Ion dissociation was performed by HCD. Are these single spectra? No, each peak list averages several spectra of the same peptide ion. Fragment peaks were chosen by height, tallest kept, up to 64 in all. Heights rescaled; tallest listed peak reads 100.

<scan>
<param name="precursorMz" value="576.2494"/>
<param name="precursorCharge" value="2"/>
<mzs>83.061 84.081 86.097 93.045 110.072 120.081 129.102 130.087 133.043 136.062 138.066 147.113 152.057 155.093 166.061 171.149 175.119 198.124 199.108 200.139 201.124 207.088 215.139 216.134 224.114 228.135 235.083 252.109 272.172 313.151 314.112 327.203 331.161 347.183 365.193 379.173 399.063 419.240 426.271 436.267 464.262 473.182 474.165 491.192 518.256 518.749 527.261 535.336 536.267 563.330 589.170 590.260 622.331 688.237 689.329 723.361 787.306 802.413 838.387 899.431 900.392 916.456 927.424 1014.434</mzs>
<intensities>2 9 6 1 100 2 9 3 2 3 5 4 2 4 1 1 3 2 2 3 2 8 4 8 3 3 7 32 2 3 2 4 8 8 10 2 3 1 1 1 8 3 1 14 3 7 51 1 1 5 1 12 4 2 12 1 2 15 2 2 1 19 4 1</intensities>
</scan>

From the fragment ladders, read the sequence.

Charge 2+ and m/z 576.2494 put the neutral mass of the precursor at 1150.484 Da.

y series, read from the C-terminus, starting from water plus a proton (19.018):
y1 147.113: +128.095 = K
y2 314.112: +166.999 = S(+79.97)
y 589.170: +275.058 = a gap, not read here
y 688.237: +99.067 = V
y 787.306: +99.069 = V
y 900.392: +113.086 = L/I
y 1014.434: +114.042 = N
From: last y ion; to: whole peptide (MH+); difference: 137.06 = H

b ions: N-terminus first, starting mass one proton (1.007):
b2 252.109: +251.102 = perhaps H + N (order unknown)
b3 365.193: +113.084 = L/I
b4 464.262: +99.069 = V
b5 563.330: +99.068 = V
b 723.361: +160.031 = perhaps C + G (order unknown)
b 838.387: +115.026 = D
MH+ minus water minus the last b ion: 295.09 = a gap, not read here

Together the steps give HNLVV(160.031 Da)DS[+79.9663]K, with each open stretch written as its mass. Each L may be isoleucine.

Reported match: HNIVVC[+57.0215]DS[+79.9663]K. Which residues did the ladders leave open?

C[+57.0215] accounts for the 160.031 gap (calc. 160.031).
Whole peptide: calculated 1150.484 Da, measured 1150.484.

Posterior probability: 99%
Marked peaks: 84.081 imm(K-NH3) | 86.097 imm(L/I) | 110.072 imm(H) | 129.102 y1-H2O | 130.087 y1-NH3 | 133.043 imm(C(cam)) | 147.113 y1 | 200.139 NI-CO internal | 216.134 y2-H3PO4 | 224.114 a2 | 228.135 NI internal | 235.083 b2-NH3 | 252.109 b2 | 314.112 y2 | 327.203 NIV internal | 331.161 y3-H3PO4 | 347.183 b3-H2O | 365.193 b3 | 426.271 NIVV internal | 436.267 a4 | 464.262 b4 | 491.192 y4-H3PO4 | 527.261 p-H3PO4++ | 535.336 a5 | 563.330 b5 | 589.170 y4 | 590.260 y5-H3PO4 | 688.237 y5 | 689.329 y6-H3PO4 | 723.361 b6 | 787.306 y6 | 802.413 y7-H3PO4 | 838.387 b7 | 900.392 y7 | 916.456 y8-H3PO4 | 1014.434 y8